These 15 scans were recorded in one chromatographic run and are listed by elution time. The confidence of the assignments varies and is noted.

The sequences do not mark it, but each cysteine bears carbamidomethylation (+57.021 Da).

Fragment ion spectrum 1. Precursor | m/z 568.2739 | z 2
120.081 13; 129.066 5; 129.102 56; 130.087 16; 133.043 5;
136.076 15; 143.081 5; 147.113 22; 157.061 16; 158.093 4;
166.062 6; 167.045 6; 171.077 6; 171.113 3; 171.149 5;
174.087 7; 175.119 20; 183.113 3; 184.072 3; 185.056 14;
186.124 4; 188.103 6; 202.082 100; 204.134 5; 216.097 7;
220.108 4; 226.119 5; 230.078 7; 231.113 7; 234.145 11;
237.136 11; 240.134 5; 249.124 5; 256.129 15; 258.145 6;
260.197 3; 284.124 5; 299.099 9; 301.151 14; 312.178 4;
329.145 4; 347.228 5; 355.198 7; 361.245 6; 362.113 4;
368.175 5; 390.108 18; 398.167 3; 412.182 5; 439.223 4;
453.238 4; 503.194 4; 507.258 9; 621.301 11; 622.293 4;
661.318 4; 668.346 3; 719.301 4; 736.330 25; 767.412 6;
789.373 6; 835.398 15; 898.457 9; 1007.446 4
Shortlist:
  SNVVN[Deamidated]NCISK: 60%
  SNVVNN[Deamidated]CISK: 35%
Protein match: VWFA domain-containing protein (TDE_2694, Q73J82)
Position in protein: 694-703
Taxon: Treponema denticola
Peaks accounted for (first sequence): y1-H2O 129.102 | y1-NH3 130.087 | Imm-C(cam) 133.043 | y1 147.113 | a2 174.087 | b2-H2O 184.072 | b2-NH3 185.056 | b2 202.082 | internal-N[Deamidated]N 230.078 | y2 234.145 | b3-NH3 284.124 | b3 301.151 | internal-VN[Deamidated]N 329.145 | y3 347.228 | internal-N[Deamidated]NC 390.108 | internal-N[Deamidated]NCI 503.194 | y4 507.258 | y5 621.301 | y6-NH3 719.301 | y6 736.330 | y7 835.398

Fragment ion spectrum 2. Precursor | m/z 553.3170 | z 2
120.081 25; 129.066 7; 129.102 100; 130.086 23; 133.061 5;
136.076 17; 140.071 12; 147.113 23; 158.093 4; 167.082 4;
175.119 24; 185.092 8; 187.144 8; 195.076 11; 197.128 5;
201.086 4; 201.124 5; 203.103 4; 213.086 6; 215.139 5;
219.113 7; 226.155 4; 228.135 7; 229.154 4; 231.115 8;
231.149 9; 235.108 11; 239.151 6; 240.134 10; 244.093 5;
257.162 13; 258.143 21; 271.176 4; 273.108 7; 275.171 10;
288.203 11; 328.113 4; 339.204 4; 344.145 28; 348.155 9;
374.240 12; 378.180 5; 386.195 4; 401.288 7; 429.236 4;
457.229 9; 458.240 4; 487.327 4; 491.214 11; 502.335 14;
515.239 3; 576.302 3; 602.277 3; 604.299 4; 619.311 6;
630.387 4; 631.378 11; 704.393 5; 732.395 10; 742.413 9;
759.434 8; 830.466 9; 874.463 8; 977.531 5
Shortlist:
  KFAEE[Methyl]IVQK: 85%
Molecular formula: C51H84N12O15
Intensity explained: 53%
Protein match: Glycine reductase complex selenoprotein GrdB2 (grdB-2, Q73KU8)
Position in protein: 325-333
Taxon: Treponema denticola
Peaks accounted for: Imm-F 120.081 | y1-H2O 129.102 | y1-NH3 130.086 | y1 147.113 | y2-H2O 257.162 | y2-NH3 258.143 | y2 275.171 | internal-AEE[Methyl] 344.145 | internal-FAE 348.155 | y3 374.240 | internal-EE[Methyl]I 386.195 | internal-AEE[Methyl]I 457.229 | b4-H2O 458.240 | y4 487.327 | internal-FAEE[Methyl] 491.214 | b5-NH3 602.277 | b5 619.311 | y5 630.387 | b6 732.395 | y6 759.434 | y7 830.466 | y8 977.531

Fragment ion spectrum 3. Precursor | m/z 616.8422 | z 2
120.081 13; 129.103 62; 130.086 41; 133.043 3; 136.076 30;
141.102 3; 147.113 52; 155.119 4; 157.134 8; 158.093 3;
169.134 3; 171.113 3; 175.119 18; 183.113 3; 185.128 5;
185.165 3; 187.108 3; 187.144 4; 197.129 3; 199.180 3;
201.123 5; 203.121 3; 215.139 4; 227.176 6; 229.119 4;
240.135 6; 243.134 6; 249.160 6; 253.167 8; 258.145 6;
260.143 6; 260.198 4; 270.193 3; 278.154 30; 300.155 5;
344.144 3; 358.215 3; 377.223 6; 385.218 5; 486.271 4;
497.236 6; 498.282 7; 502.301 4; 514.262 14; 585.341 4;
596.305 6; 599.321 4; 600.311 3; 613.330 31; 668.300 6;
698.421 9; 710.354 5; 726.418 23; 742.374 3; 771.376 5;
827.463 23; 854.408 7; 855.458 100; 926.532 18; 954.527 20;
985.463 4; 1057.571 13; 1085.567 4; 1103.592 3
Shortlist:
  IRDEVIEVMK via the M+1 peak: 99%
Molecular formula: C53H94N14O17S
Intensity explained: 72%
Protein match: phosphoenolpyruvate mutase (TDE_1413, Q73MU4)
Position in protein: 102-111
Taxon: Treponema denticola
Peaks accounted for: y1-H2O 129.103 | y1-NH3 130.086 | y1 147.113 | internal-EV-CO 201.123 | internal-IE-CO 215.139 | internal-EV 229.119 | internal-IE 243.134 | b2-NH3 253.167 | y2-H2O 260.143 | b2 270.193 | y2 278.154 | internal-DEV 344.144 | y3 377.223 | b3 385.218 | a4 486.271 | b4-NH3 497.236 | b4 514.262 | a5 585.341 | b5-NH3 596.305 | b5 613.330 | a6 698.421 | b6 726.418 | a7 827.463 | b7 855.458 | a8 926.532 | b8 954.527 | a9 1057.571 | b9 1085.567

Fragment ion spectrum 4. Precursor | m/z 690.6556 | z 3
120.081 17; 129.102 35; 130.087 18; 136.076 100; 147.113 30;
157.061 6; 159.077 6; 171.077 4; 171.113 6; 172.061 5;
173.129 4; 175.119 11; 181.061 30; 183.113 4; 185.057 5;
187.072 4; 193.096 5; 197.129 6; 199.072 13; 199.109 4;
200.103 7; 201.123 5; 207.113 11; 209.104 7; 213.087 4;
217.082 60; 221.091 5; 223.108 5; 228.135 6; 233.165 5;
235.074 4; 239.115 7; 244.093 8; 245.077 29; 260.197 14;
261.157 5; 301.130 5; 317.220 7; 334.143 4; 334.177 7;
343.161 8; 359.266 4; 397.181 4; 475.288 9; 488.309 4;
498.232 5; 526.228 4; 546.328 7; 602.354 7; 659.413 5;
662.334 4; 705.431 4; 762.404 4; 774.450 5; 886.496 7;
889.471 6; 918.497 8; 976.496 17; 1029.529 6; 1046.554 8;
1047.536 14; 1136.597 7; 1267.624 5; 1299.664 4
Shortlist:
  DETGETHYSYGNLNEVIK via the M+1 peak: 99%
Molecular formula: C89H133N23O34
Intensity explained: 56%
Peaks accounted for: y1-H2O 129.102 | y1-NH3 130.087 | Imm-Y 136.076 | y1 147.113 | internal-TG 159.077 | internal-GE 187.072 | internal-YG-CO 193.096 | a2 217.082 | internal-YG 221.091 | internal-NL 228.135 | internal-TH 239.115 | internal-NE 244.093 | b2 245.077 | y2 260.197 | internal-HY 301.130 | internal-NEV 343.161 | y3 359.266 | y4 488.309 | y5 602.354 | y8 886.496 | y10 1136.597 | y11 1299.664

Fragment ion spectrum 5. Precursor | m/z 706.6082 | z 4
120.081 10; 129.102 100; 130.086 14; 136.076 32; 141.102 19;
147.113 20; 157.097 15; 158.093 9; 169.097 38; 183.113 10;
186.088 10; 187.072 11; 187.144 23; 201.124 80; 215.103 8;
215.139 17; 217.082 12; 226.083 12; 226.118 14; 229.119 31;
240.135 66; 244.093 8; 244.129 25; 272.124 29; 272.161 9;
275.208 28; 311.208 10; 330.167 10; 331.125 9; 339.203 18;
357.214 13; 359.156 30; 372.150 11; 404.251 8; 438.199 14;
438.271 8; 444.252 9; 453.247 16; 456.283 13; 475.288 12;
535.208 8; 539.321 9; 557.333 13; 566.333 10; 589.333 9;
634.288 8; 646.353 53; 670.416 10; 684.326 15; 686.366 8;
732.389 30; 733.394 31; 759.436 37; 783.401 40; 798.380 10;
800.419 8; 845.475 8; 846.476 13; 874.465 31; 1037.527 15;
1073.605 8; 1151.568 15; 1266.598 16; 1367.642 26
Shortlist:
  IDKVTIENASGVDITDNYDIGNAEKK via the M+1 peak: 98%
Molecular formula: C120H196N32O46
Intensity explained: 68%
Protein match: Protease complex-associated polypeptide (prcA, F7ITJ4)
Position in protein: 148-173
Taxon: Treponema denticola
Peaks accounted for: y1-H2O 129.102 | y1-NH3 130.086 | Imm-Y 136.076 | y1 147.113 | internal-GV 157.097 | internal-NA-CO 158.093 | internal-NA 186.088 | internal-TI-CO 187.144 | a2 201.124 | internal-VD 215.103 | internal-TI 215.139 | internal-TD 217.082 | internal-EN-H2O 226.083 | b2 229.119 | internal-EN 244.093 | internal-DK 244.129 | internal-GVD 272.124 | y2 275.208 | internal-DIT 330.167 | internal-TDN 331.125 | b3-H2O 339.203 | b3 357.214 | internal-SGVD 359.156 | internal-GNAE 372.150 | y3 404.251 | b4-H2O 438.271 | b4 456.283 | y4 475.288 | b5-H2O 539.321 | b5 557.333 | y5 589.333 | y6 646.353 | b6 670.416 | y12++ 684.326 | y7 759.436 | y14++ 798.380 | y8 874.465 | y9 1037.527 | y10 1151.568 | y11 1266.598 | y12 1367.642

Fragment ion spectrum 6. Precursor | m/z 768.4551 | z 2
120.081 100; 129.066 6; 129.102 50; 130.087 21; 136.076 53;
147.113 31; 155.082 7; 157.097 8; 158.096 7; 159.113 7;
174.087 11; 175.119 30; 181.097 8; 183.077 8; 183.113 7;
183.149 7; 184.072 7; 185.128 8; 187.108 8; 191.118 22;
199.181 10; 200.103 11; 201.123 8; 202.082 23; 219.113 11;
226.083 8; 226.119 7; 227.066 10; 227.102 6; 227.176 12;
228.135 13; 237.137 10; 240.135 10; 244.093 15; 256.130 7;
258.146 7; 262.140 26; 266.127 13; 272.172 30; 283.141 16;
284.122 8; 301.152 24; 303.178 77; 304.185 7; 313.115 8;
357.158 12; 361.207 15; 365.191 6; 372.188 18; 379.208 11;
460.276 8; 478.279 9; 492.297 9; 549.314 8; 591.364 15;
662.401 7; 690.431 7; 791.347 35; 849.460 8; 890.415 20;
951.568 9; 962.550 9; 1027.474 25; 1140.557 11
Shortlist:
  NSVALVHQIIVVDK via the M+1 peak: 99%
Molecular formula: C69H119N19O20
Intensity explained: 33%
Protein match: mRNA interferase (TDE_2564, Q73K01)
Position in protein: 71-84
Taxon: Treponema denticola
Peaks accounted for: y1-H2O 129.102 | y1-NH3 130.087 | y1 147.113 | a2 174.087 | b2-H2O 184.072 | b2 202.082 | internal-SVA-H2O 240.135 | internal-SVA 258.146 | y2 262.140 | b3-H2O 283.141 | b3-NH3 284.122 | b3 301.152 | y3 361.207 | internal-VHQ 365.191 | b4 372.188 | internal-HQI 379.208 | y4 460.276 | internal-LVHQ 478.279 | internal-HQII 492.297 | b8 849.460 | y8 951.568 | b9 962.550

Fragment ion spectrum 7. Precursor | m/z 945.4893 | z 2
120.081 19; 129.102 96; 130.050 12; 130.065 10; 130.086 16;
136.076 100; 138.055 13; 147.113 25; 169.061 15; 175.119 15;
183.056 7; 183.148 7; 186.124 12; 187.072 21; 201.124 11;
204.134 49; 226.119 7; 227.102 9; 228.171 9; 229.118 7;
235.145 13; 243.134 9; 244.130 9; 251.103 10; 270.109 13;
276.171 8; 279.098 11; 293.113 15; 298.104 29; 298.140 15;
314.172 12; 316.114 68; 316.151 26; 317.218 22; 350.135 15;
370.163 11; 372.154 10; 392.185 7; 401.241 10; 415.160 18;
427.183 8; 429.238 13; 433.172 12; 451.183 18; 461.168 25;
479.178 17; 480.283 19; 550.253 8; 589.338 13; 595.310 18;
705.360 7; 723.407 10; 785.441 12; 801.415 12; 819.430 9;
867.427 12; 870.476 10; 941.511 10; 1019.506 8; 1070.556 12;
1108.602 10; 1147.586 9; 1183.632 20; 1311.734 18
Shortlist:
  EGEYVKLEAFKDYLGK via the M+1 peak: 99%
Molecular formula: C88H133N19O27
Intensity explained: 71%
Protein match: Peptide ABC transporter, peptide-binding protein OppA (oppA, Q73NT1)
Position in protein: 215-230
Taxon: Treponema denticola
Peaks accounted for: Imm-F 120.081 | y1-H2O 129.102 | y1-NH3 130.086 | Imm-Y 136.076 | y1 147.113 | b2-H2O 169.061 | y2-H2O 186.124 | b2 187.072 | y2 204.134 | internal-VK 228.171 | internal-LE 243.134 | internal-KD 244.130 | internal-DY-CO 251.103 | internal-FK 276.171 | internal-DY 279.098 | internal-EY 293.113 | b3-H2O 298.104 | internal-LEA 314.172 | b3 316.114 | y3 317.218 | internal-GEY 350.135 | internal-EYV 392.185 | a4 451.183 | b4-H2O 461.168 | b4 479.178 | y4 480.283 | y5 595.310 | y6 723.407 | b7-H2O 801.415 | b7 819.430 | y7 870.476 | y8 941.511 | b9 1019.506 | y9 1070.556 | y10 1183.632 | y11 1311.734

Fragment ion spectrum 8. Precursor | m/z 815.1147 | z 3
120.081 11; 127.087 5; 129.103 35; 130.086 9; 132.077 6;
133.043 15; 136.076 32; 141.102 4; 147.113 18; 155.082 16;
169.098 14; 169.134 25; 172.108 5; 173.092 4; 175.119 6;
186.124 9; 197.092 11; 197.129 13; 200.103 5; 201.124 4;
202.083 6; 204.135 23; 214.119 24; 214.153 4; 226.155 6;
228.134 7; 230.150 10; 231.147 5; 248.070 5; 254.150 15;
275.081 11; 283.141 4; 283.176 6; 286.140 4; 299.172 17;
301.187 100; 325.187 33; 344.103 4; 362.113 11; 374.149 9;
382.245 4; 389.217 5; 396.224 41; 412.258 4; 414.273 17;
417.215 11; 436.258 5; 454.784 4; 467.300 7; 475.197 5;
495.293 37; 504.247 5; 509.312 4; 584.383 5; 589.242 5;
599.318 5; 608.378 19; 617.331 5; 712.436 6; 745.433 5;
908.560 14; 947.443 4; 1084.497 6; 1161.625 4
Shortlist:
  VNCSNITKPGVYSLPVQAVIPGK via the M+2 peak: 90%
Molecular formula: C109H181N29O32S
Intensity explained: 71%
Protein match: YbbR-like protein (TDE_1908, Q73LF6)
Position in protein: 273-295
Taxon: Treponema denticola
Peaks accounted for: y1-H2O 129.103 | y1-NH3 130.086 | Imm-C(cam) 133.043 | Imm-Y 136.076 | y1 147.113 | a2 186.124 | b2-NH3 197.092 | y2 204.135 | b2 214.119 | internal-PGV 254.150 | y3-H2O 283.176 | internal-VQA 299.172 | y3 301.187 | internal-PVQ 325.187 | internal-NCS-H2O 344.103 | internal-NCS 362.113 | b3 374.149 | internal-KPGV 382.245 | internal-PVQA 396.224 | internal-QAVI 412.258 | y4 414.273 | internal-PGVY 417.215 | y9++ 454.784 | internal-CSNI 475.197 | internal-PVQAV 495.293 | internal-PGVYS 504.247 | y6 584.383 | internal-PVQAVI 608.378 | internal-PGVYSL 617.331 | y7 712.436 | y9 908.560

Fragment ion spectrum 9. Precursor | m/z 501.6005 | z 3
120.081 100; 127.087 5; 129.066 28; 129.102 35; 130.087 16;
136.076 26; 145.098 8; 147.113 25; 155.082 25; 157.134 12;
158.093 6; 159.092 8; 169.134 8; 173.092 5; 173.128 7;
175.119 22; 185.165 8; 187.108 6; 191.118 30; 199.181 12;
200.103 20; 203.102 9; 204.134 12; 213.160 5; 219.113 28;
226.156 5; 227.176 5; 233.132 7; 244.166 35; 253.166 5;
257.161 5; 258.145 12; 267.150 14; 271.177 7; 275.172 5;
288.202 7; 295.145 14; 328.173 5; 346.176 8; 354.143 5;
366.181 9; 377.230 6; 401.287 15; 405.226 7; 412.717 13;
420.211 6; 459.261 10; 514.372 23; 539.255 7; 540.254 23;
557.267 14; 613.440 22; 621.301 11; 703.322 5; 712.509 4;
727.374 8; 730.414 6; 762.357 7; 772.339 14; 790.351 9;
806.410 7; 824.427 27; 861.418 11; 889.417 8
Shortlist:
  GAAFFALPGIHTDGK via the M+1 peak: 99%
Molecular formula: C70H104N18O19
Intensity explained: 43%
Protein match: UDP-N-acetylmuramyl-tripeptide synthetase (murE, Q73PH4)
Position in protein: 51-65
Taxon: Treponema denticola
Peaks accounted for: Imm-F 120.081 | b2 129.066 | y1-H2O 129.102 | y1-NH3 130.087 | y1 147.113 | y2-NH3 187.108 | b3 200.103 | y2 204.134 | internal-HTD 354.143 | internal-AFF 366.181 | internal-PGIH 405.226 | y8++ 412.717 | y4 420.211 | y5-H2O 539.255 | y5-H2O iso1 540.254 | y5 557.267 | internal-PGIHTD 621.301 | y7 727.374 | y8-H2O 806.410 | y8 824.427

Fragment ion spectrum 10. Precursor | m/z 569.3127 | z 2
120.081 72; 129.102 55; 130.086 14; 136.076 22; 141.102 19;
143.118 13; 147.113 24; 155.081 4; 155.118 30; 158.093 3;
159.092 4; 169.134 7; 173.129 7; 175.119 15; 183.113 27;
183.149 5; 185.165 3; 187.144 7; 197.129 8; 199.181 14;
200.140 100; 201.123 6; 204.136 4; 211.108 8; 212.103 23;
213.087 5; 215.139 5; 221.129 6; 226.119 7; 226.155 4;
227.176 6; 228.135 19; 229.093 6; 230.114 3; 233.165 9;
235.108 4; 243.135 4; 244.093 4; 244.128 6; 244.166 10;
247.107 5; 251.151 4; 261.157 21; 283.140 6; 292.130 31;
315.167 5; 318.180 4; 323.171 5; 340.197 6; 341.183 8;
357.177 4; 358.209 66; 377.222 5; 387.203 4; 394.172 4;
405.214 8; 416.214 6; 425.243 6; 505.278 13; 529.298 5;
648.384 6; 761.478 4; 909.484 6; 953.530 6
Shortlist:
  NISGFLFPNK via the M+1 peak: 99%
Molecular formula: C54H81N13O14
Intensity explained: 64%
Protein match: ATP:guanido phosphotransferase domain protein (TDE_2037, Q73L28)
Position in protein: 29-38
Taxon: Treponema denticola
Peaks accounted for: Imm-F 120.081 | y1-H2O 129.102 | y1-NH3 130.086 | y1 147.113 | internal-IS-CO 173.129 | internal-IS-H2O 183.113 | a2 200.140 | internal-IS 201.123 | b2-NH3 211.108 | internal-PN 212.103 | b2 228.135 | y2-NH3 244.128 | y2 261.157 | internal-SGF 292.130 | b3 315.167 | internal-GFL 318.180 | y3-H2O 340.197 | y3-NH3 341.183 | y3 358.209 | internal-ISGF 405.214 | y4 505.278 | y8 909.484

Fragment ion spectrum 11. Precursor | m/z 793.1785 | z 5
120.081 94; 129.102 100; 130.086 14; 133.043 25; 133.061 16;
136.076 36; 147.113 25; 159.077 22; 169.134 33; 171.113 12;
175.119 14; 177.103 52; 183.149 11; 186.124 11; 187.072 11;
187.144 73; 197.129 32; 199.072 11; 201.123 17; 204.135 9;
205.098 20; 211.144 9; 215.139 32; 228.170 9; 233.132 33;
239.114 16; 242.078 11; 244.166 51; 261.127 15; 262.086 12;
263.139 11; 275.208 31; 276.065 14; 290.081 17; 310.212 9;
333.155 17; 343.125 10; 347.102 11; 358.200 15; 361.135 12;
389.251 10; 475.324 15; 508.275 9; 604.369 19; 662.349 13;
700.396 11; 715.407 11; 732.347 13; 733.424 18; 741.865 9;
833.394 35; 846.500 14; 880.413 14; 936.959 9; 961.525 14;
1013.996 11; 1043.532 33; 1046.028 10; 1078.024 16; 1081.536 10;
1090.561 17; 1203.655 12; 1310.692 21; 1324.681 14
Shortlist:
  GFQYVHTPIITGSDCEGAGEM[Oxidation]FHVTTFDIEETVKK via the M+2 peak: 85%
Molecular formula: C175H263N43O58S2
Intensity explained: 49%
Protein match: Asparagine--tRNA ligase (asnS, Q73P19)
Position in protein: 155-189
Taxon: Treponema denticola
Peaks accounted for: Imm-F 120.081 | y1-H2O 129.102 | y1-NH3 130.086 | Imm-C(cam) 133.043 | Imm-Y 136.076 | y1 147.113 | a2 177.103 | b2 205.098 | y2 275.208 | b3 333.155 | internal-CEG 347.102 | y6-H2O++ 358.200 | internal-TGSD 361.135 | y4 475.324 | y5 604.369 | b6 732.347 | b7 833.394 | y7 846.500 | y8 961.525 | y17++ 1013.996 | b9 1043.532 | y19-CH4SO++ 1046.028 | y19++ 1078.024 | y11 1310.692

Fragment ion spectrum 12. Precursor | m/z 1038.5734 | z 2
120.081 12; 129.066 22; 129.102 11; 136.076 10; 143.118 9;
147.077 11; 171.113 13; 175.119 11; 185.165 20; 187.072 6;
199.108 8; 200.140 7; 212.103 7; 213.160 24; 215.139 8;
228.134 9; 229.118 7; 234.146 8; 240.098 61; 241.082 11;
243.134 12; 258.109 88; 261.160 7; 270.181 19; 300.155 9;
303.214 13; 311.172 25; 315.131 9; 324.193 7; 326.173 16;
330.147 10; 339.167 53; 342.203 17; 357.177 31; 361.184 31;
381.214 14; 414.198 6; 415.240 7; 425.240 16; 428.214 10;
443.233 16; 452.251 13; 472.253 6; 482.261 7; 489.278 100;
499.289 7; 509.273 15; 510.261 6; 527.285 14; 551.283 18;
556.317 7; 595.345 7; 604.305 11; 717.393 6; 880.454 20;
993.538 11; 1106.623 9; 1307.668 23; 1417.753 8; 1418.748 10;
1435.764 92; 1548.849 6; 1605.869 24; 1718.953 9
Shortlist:
  EQVLGLPTMLIYIDGERK via the M+1 peak: 90%
Molecular formula: C93H155N23O28S
Intensity explained: 71%
Protein match: Thioredoxin (trxA, Q73PQ3)
Position in protein: 67-84
Taxon: Treponema denticola
Peaks accounted for: y1-H2O 129.102 | Imm-Y 136.076 | internal-LG-CO 143.118 | internal-LG 171.113 | internal-VL-CO 185.165 | internal-GE 187.072 | internal-PT 199.108 | internal-QV-CO 200.140 | internal-VL 213.160 | internal-QV 228.134 | internal-ID 229.118 | b2-H2O 240.098 | b2-NH3 241.082 | b2 258.109 | internal-VLG 270.181 | y2 303.214 | internal-PTM 330.147 | b3-H2O 339.167 | b3 357.177 | internal-LPTM 443.233 | b4-H2O 452.251 | y4-NH3 472.253 | y4 489.278 | a5 499.289 | b5-H2O 509.273 | b5-NH3 510.261 | b5 527.285 | internal-PTMLI 556.317 | y5 604.305 | y6 717.393 | y7 880.454 | y8 993.538 | y9 1106.623 | y12-H2O 1417.753 | y12-NH3 1418.748 | y12 1435.764 | y13 1548.849 | y14 1605.869 | y15 1718.953

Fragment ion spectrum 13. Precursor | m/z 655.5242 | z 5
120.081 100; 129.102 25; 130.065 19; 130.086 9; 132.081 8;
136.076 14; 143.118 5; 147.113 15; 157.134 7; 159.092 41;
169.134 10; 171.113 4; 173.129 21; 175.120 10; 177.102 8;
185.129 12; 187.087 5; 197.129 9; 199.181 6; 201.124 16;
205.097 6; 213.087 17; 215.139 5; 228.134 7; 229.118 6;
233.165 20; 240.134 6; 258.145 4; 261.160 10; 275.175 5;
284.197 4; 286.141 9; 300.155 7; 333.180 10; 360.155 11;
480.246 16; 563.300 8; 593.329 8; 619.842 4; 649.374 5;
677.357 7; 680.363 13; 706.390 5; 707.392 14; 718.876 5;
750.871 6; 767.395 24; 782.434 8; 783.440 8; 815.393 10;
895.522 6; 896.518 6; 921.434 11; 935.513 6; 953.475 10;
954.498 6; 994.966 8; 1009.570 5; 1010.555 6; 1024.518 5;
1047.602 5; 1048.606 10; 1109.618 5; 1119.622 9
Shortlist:
  DKRPEKEEIIDM[Oxidation]EPDFIFAWSSLFGEK via the M+1 peak: 99%
Molecular formula: C149H222N34O47S
Intensity explained: 63%
Protein match: Iron compound ABC transporter, periplasmic iron compound-binding protein, putative (TDE_0758, Q73PN9)
Position in protein: 113-139
Taxon: Treponema denticola
Peaks accounted for: Imm-F 120.081 | y1-H2O 129.102 | y1-NH3 130.086 | y1 147.113 | Imm-W 159.092 | internal-SL-CO 173.129 | internal-FG-CO 177.102 | internal-SL 201.124 | internal-FG 205.097 | internal-PD 213.087 | internal-ID 229.118 | internal-FI-CO 233.165 | y2-H2O 258.145 | internal-FI 261.160 | y3 333.180 | internal-PDF 360.155 | y4 480.246 | b9++ 563.300 | y5 593.329 | b10++ 619.842 | b11++ 677.357 | y6 680.363 | b12++ 750.871 | y7 767.395 | b13++ 815.393 | b15++ 921.434 | y8 953.475 | b16++ 994.966 | y9 1024.518

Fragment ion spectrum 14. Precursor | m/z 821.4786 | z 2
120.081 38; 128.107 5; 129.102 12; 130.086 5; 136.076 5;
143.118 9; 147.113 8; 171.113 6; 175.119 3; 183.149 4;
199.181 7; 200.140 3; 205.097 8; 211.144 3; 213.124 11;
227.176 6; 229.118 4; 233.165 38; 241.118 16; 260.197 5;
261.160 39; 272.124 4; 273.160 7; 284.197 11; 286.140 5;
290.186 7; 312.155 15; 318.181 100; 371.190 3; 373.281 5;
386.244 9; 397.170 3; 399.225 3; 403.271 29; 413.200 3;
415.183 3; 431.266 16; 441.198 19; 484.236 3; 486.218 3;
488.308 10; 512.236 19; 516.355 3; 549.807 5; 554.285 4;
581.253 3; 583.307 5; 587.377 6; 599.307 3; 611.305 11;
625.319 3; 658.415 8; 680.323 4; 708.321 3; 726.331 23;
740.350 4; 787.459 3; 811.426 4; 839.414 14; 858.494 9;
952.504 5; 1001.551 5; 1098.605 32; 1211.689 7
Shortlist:
  IFGILPE[Methyl]AEAVDLIK: 90%
Molecular formula: C78H128N16O22
Intensity explained: 82%
Protein match: Pyruvate ferredoxin/flavodoxin oxidoreductase family protein (TDE_0665, Q73PY0)
Position in protein: 577-591
Taxon: Treponema denticola
Peaks accounted for: Imm-F 120.081 | y1-H2O 129.102 | y1-NH3 130.086 | internal-GI-CO 143.118 | y1 147.113 | internal-GI 171.113 | internal-LP-CO 183.149 | internal-IL-CO 199.181 | internal-FG 205.097 | internal-LP 211.144 | internal-PE[Methyl]-CO 213.124 | internal-IL 227.176 | internal-DL 229.118 | a2 233.165 | internal-PE[Methyl] 241.118 | y2 260.197 | b2 261.160 | internal-AEA 272.124 | internal-GIL 284.197 | internal-AVD 286.140 | a3 290.186 | internal-PE[Methyl]A 312.155 | b3 318.181 | internal-AEAV 371.190 | y3 373.281 | internal-AVDL 399.225 | a4 403.271 | internal-E[Methyl]AEA 415.183 | b4 431.266 | internal-PE[Methyl]AE 441.198 | y4 488.308 | internal-PE[Methyl]AEA 512.236 | y10++ 549.807 | y5 587.377 | internal-PE[Methyl]AEAV 611.305 | y6 658.415 | y7 787.459 | y8 858.494 | y9 1001.551 | y10 1098.605 | y11 1211.689

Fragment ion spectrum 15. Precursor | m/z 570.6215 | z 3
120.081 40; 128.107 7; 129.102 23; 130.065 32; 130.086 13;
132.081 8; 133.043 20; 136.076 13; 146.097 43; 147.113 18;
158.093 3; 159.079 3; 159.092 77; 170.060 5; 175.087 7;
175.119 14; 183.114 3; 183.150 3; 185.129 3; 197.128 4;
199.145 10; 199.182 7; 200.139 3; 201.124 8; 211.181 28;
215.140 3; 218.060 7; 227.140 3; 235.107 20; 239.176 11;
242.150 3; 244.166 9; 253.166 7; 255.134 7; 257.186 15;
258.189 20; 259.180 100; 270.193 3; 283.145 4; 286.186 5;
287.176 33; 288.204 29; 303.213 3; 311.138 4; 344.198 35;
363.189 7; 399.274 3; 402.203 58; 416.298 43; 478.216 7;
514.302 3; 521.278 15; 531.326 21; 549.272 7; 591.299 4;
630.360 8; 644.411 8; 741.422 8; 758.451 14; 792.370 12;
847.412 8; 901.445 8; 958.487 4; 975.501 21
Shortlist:
  [Delta:H(2)C(2)]-FLDFWGCNIDLRK: 90%
Intensity explained: 62%
Protein match: Carboxypeptidase regulatory-like domain-containing protein (TDE_2108, Q73KV9)
Position in protein: 64-76
Taxon: Treponema denticola
Peaks accounted for: Imm-F 120.081 | y1-H2O 129.102 | y1-NH3 130.086 | Imm-C(cam) 133.043 | a1 146.097 | y1 147.113 | Imm-W 159.092 | y3-NH3++ 200.139 | internal-GC 218.060 | a2 259.180 | internal-LR 270.193 | y2-NH3 286.186 | b2 287.176 | y2 303.213 | y3-NH3 399.274 | b3 402.203 | y3 416.298 | y4-NH3 514.302 | a4 521.278 | y4 531.326 | b4 549.272 | y5 644.411 | y6-NH3 741.422 | y6 758.451 | b6 792.370 | y8-NH3 958.487 | y8 975.501

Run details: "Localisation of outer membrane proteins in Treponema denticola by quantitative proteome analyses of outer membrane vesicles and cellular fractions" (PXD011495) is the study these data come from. Sample source (organism): Treponema denticola ATCC 35405. Experimental condition: strain: ATCC 35405. Digestion of the proteins employed trypsin. Recorded with HCD fragmentation (instrument: Q Exactive).